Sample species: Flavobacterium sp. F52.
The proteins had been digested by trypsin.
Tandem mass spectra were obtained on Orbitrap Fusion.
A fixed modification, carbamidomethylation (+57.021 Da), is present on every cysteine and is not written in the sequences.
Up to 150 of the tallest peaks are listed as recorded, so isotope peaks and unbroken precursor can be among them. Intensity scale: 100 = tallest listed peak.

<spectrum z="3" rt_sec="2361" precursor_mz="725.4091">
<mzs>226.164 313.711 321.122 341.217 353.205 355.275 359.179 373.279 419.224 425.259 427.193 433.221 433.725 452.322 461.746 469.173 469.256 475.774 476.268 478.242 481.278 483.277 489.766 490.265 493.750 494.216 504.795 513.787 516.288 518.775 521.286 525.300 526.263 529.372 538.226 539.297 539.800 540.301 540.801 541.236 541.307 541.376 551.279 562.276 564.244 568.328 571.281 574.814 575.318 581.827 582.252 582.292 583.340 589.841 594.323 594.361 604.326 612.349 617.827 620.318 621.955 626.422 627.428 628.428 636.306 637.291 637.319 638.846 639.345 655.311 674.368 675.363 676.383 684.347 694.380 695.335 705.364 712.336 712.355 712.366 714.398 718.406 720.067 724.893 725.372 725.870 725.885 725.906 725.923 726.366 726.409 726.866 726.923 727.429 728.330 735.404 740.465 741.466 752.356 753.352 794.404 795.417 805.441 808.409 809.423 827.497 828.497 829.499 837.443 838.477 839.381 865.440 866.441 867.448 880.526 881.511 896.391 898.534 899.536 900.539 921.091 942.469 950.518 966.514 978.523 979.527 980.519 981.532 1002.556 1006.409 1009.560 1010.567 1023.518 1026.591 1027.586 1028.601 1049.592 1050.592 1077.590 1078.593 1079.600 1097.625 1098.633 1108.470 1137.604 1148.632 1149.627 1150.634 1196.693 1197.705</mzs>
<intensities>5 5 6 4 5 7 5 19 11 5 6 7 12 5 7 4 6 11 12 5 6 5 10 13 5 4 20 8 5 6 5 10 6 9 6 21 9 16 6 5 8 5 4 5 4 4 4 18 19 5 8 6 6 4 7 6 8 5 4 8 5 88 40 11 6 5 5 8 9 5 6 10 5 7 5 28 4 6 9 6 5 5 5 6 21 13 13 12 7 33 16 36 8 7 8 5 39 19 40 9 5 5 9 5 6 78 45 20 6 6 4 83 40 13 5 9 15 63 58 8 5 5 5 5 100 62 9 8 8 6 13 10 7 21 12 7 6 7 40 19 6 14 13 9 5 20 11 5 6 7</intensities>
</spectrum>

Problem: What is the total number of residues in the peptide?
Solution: The peptide is 21 residues long.

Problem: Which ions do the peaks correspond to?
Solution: 373.279 y3, 529.372 y5, 626.422 y6, 313.711 y6^2, 740.465 y7, 827.497 y8, 898.534 y9, 1026.591 y10, 1097.625 y11, 1196.693 y12, 1002.556 y19^2, 752.356 b7, 865.440 b8, 433.221 b8^2, 978.523 b9, 489.766 b9^2, 1077.590 b10, 539.297 b10^2, 1148.632 b11, 574.814 b11^2, 638.846 b12^2, 674.368 b13^2, 880.526 y9-H2O, 881.511 y9-NH3, 1009.560 y10-NH3, 504.795 y10-H2O^2, 589.841 y12-H2O^2, 1050.592 y20-NH3^2, 837.443 a8, 1049.592 a10, 539.800 b10^2 M+1, 575.318 b11^2 M+1, 627.428 y6 M+1, 628.428 y6 M+2, 639.345 b12^2 M+1, 741.466 y7 M+1, 828.497 y8 M+1, 829.499 y8 M+2, 866.441 b8 M+1, 867.448 b8 M+2, 899.536 y9 M+1, 900.539 y9 M+2, 979.527 b9 M+1, 1010.567 y10-NH3 M+1, 1027.586 y10 M+1, 1078.593 b10 M+1, 1079.600 b10 M+2, 1098.633 y11 M+1, 1149.627 b11 M+1, 1150.634 b11 M+2, 1197.705 y12 M+1

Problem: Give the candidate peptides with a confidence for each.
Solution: GIISEHDLIVAQASNPGVLIK
Estimated probability: 0.99
Could also be: n/a

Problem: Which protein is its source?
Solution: Putative signal-transduction protein containing cAMP-binding and CBS domain-containing protein (NU08_2237, A0A444VYF7, Flavobacterium anhuiense), residues 279 to 299; it is shared, with other genes numbering 1.

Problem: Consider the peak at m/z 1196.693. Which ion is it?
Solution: At m/z 1196.693: y12, corresponding to the last 12 residues (VAQASNPGVLIK), charge 1+.

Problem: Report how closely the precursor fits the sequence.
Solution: Calculation gives m/z 725.4108, hence an error of -2.4 ppm.